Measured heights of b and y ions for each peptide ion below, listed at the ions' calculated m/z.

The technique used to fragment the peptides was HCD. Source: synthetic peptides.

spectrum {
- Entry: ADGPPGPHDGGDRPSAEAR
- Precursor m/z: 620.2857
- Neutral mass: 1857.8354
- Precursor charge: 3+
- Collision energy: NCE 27
* 175.12   21 [y1]
* 187.07   37 [b2]
* 244.09   57 [b3]
* 246.16   219 [y2]
* 341.15   86 [b4]
* 393.71   82 [y7 2+]
* 438.20   28 [b5]
* 495.22   39 [b6]
* 508.25   221 [y10 2+]
* 565.76   71 [y11 2+]
* 615.27   55 [b13 2+]
* 630.32   48 [y6]
* 634.29   12 [y12 2+]
* 682.82   319 [y13 2+]
* 711.33   288 [y14 2+]
* 729.33   20 [b8]
* 759.86   999 [y15 2+]
* 807.35   208 [b17 2+]
* 808.38   95 [y16 2+]
* 836.89   108 [y17 2+]
* 842.87   20 [b18 2+]
* 844.36   70 [b9]
* 1015.49   13 [y10]
* 1073.43   24 [b12]
}

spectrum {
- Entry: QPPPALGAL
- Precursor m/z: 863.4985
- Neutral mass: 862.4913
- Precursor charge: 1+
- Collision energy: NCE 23
* 226.12   18 [b2]
* 323.17   23 [b3]
* 373.24   22 [y4]
* 491.26   14 [b5]
* 541.33   27 [y6]
* 604.35   80 [b6]
* 638.39   999 [y7]
* 661.37   14 [b7]
* 732.40   51 [b8]
* 735.44   101 [y8]
}

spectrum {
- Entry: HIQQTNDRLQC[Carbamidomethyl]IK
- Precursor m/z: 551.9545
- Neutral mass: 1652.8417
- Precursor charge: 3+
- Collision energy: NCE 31
* 147.11   237 [y1]
* 251.15   556 [b2]
* 260.20   78 [y2]
* 304.66   16 [b5 2+]
* 379.21   36 [b3]
* 409.24   97 [y6 2+]
* 420.23   106 [y3]
* 466.75   12 [y7 2+]
* 497.25   53 [b8 2+]
* 507.27   50 [b4]
* 523.77   14 [y8 2+]
* 548.29   39 [y4]
* 553.79   63 [b9 2+]
* 574.30   50 [y9 2+]
* 608.32   16 [b5]
* 617.82   353 [b10 2+]
* 638.33   144 [y10 2+]
* 661.37   52 [y5]
* 697.83   500 [b11 2+]
* 702.36   999 [y11 2+]
* 722.36   5 [b6]
* 754.38   101 [b12 2+]
* 758.90   645 [y12 2+]
* 817.47   42 [y6]
* 837.38   33 [b7]
* 932.50   13 [y7]
* 1046.54   17 [y8]
* 1147.59   61 [y9]
* 1275.65   40 [y10]
}

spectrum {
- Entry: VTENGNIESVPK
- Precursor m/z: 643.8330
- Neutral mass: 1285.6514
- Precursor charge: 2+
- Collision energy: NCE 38
* 147.11   286 [y1]
* 201.12   269 [b2]
* 244.17   999 [y2]
* 343.23   72 [y3]
* 430.27   120 [y4]
* 444.21   27 [b4]
* 559.31   122 [y5]
* 615.27   34 [b6]
* 672.39   63 [y6]
* 843.46   75 [y8]
* 957.50   108 [y9]
* 1086.54   43 [y10]
}

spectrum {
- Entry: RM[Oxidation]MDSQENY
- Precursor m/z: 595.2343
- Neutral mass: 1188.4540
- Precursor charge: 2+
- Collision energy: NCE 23
* 182.08   357 [y1]
* 296.12   470 [y2]
* 383.15   87 [b6 2+]
* 425.17   144 [y3]
* 435.18   53 [b3]
* 447.68   378 [b7 2+]
* 504.70   384 [b8 2+]
* 550.21   158 [b4]
* 637.24   141 [b5]
* 765.30   693 [b6]
* 894.34   999 [b7]
* 1008.39   538 [b8]
}

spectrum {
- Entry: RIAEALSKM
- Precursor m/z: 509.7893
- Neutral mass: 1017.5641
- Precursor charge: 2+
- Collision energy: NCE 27
* 150.06   82 [y1]
* 270.19   7 [b2]
* 271.16   8 [b5 2+]
* 278.15   206 [y2]
* 327.70   13 [b6 2+]
* 341.23   8 [b3]
* 365.19   141 [y3]
* 371.22   28 [b7 2+]
* 435.26   55 [b8 2+]
* 470.27   73 [b4]
* 478.27   21 [y4]
* 541.31   147 [b5]
* 549.31   28 [y5]
* 654.39   733 [b6]
* 741.43   999 [b7]
* 749.39   13 [y7]
* 862.47   10 [y8]
* 869.52   131 [b8]
}

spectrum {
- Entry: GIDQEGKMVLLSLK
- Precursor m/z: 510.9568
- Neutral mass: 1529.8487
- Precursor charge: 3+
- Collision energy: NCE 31
* 147.11   88 [y1]
* 171.11   139 [b2]
* 260.20   57 [y2]
* 286.14   30 [b3]
* 287.20   5 [y5 2+]
* 347.23   120 [y3]
* 460.31   113 [y4]
* 494.81   36 [y9 2+]
* 543.24   8 [b5]
* 559.34   46 [y10 2+]
* 573.40   155 [y5]
* 600.26   6 [b6]
* 623.37   73 [y11 2+]
* 680.88   999 [y12 2+]
* 692.88   6 [b13 2+]
* 728.36   21 [b7]
* 803.51   92 [y7]
* 859.40   65 [b8]
* 931.60   16 [y8]
* 958.47   24 [b9]
* 988.62   71 [y9]
* 1071.55   7 [b10]
* 1117.66   45 [y10]
}

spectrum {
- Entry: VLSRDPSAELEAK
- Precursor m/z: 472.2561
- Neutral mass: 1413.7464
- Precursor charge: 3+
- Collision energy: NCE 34
* 147.11   437 [y1]
* 213.16   127 [b2]
* 218.15   757 [y2]
* 286.16   41 [b5 2+]
* 347.19   165 [y3]
* 422.72   12 [y8 2+]
* 460.28   210 [y4]
* 478.25   12 [b9 2+]
* 558.29   24 [y10 2+]
* 571.32   171 [b5]
* 589.32   120 [y5]
* 601.80   999 [y11 2+]
* 658.35   653 [y12 2+]
* 660.36   160 [y6]
* 668.37   13 [b6]
* 747.39   66 [y7]
* 755.40   70 [b7]
* 826.44   66 [b8]
* 844.44   152 [y8]
* 955.48   48 [b9]
* 959.47   50 [y9]
}

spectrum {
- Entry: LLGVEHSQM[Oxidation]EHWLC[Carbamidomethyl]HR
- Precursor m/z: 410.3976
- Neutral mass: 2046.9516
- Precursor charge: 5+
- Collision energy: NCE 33
* 156.59   20 [y2 2+]
* 175.12   719 [y1]
* 227.18   98 [b2]
* 312.18   292 [y2]
* 386.19   111 [y5 2+]
* 454.72   295 [y6 2+]
* 472.21   750 [y3]
* 512.89   117 [y11 3+]
* 519.24   86 [y7 2+]
* 555.91   19 [y12 3+]
* 585.29   999 [y4]
* 592.76   31 [y8 2+]
* 607.94   32 [y14 3+]
* 625.29   27 [b15 3+]
* 700.30   187 [y10 2+]
* 768.83   64 [y11 2+]
* 771.37   926 [y5]
* 908.43   215 [y6]
* 1037.47   81 [y7]
}

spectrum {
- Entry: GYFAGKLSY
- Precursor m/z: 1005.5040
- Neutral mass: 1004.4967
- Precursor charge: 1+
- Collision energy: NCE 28
* 221.09   71 [b2]
* 269.11   14 [y2]
* 368.16   484 [b3]
* 382.20   21 [y3]
* 439.20   243 [b4]
* 496.22   235 [b5]
* 510.29   163 [y4]
* 567.31   251 [y5]
* 624.31   193 [b6]
* 638.35   145 [y6]
* 737.40   999 [b7]
* 785.42   103 [y7]
* 824.43   358 [b8]
* 948.48   8 [y8]
}

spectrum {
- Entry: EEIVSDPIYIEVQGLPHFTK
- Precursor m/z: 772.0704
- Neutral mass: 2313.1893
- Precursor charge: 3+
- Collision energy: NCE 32
* 147.11   62 [y1]
* 248.16   113 [y2]
* 259.09   938 [b2]
* 315.17   16 [y5 2+]
* 372.18   269 [b3]
* 395.23   149 [y3]
* 464.26   16 [y8 2+]
* 471.24   41 [b4]
* 513.79   12 [y9 2+]
* 532.29   79 [y4]
* 578.31   16 [y10 2+]
* 629.34   999 [y5]
* 634.85   19 [y11 2+]
* 673.30   37 [b6]
* 716.39   74 [y12 2+]
* 742.42   71 [y6]
* 772.93   18 [y13 2+]
* 799.45   357 [y7]
* 821.45   196 [y14 2+]
* 878.97   21 [y15 2+]
* 883.44   50 [b8]
* 922.48   43 [y16 2+]
* 927.50   190 [y8]
* 972.02   32 [y17 2+]
* 1026.57   230 [y9]
* 1028.56   36 [y18 2+]
* 1046.50   30 [b9]
* 1155.62   361 [y10]
* 1268.70   271 [y11]
* 1431.76   246 [y12]
* 1544.85   28 [y13]
* 1641.90   22 [y14]
}

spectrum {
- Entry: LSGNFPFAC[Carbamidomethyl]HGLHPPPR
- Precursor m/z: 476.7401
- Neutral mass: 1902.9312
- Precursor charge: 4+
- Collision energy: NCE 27
* 175.12   54 [y1]
* 201.12   149 [b2]
* 233.64   110 [y4 2+]
* 258.14   27 [b3]
* 304.17   34 [y8 3+]
* 369.22   46 [y3]
* 430.22   30 [y11 3+]
* 455.75   48 [y8 2+]
* 462.57   425 [y12 3+]
* 466.28   279 [y4]
* 511.59   102 [y13 3+]
* 519.26   30 [b5]
* 535.77   64 [y9 2+]
* 568.61   42 [y15 3+]
* 571.29   177 [y10 2+]
* 597.62   101 [y16 3+]
* 616.31   31 [b6]
* 644.82   200 [y11 2+]
* 693.35   999 [y12 2+]
* 716.42   29 [y6]
* 766.88   82 [y13 2+]
* 773.44   28 [y7]
}

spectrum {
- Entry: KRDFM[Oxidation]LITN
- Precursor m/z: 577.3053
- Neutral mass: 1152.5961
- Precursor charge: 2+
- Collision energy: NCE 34
* 133.06   628 [y1]
* 234.11   999 [y2]
* 285.20   40 [b2]
* 347.19   37 [y3]
* 347.67   123 [b5 2+]
* 400.23   75 [b3]
* 404.21   781 [b6 2+]
* 460.75   230 [b7 2+]
* 511.28   68 [b8 2+]
* 547.30   59 [b4]
* 694.33   220 [b5]
* 807.42   526 [b6]
* 920.50   499 [b7]
* 1021.55   38 [b8]
}

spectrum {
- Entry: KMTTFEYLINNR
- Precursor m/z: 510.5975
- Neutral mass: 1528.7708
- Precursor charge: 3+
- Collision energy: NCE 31
* 175.12   93 [y1]
* 258.65   39 [y4 2+]
* 260.14   16 [b2]
* 289.16   56 [y2]
* 315.19   24 [y5 2+]
* 361.19   21 [b3]
* 369.68   20 [b6 2+]
* 396.72   9 [y6 2+]
* 403.20   508 [y3]
* 451.21   21 [b7 2+]
* 462.24   60 [b4]
* 516.29   999 [y4]
* 609.31   48 [b5]
* 629.37   398 [y5]
* 738.35   368 [b6]
* 792.44   188 [y6]
* 901.41   273 [b7]
* 921.48   26 [y7]
* 1014.50   94 [b8]
}